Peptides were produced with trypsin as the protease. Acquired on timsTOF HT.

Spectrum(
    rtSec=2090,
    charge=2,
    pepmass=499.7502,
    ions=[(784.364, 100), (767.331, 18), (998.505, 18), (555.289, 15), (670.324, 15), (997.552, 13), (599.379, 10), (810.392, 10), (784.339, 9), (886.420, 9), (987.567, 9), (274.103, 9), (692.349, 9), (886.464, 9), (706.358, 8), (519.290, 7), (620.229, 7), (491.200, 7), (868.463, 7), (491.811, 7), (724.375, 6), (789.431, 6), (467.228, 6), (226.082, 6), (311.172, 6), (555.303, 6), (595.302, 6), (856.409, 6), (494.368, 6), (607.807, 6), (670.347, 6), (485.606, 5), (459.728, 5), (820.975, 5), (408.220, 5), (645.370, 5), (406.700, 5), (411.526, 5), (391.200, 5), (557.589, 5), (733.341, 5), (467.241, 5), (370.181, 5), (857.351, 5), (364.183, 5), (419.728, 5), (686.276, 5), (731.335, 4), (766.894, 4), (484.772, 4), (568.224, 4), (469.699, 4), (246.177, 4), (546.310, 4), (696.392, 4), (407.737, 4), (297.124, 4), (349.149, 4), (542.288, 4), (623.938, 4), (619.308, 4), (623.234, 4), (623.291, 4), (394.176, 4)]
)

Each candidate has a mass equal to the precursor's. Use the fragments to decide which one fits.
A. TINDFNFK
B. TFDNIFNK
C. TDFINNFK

TINDFNFK, listed as A. Matching the b and y ions to the spectrum gives 4 for A, 1 for B and 1 for C.

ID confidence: almost certain
Labelled peaks: 311.172 -> b3-H2O, 391.200 -> y3-NH3, 408.220 -> y3, 555.289 -> y4, 670.324 -> y5, 767.331 -> y6-NH3, 784.364 -> y6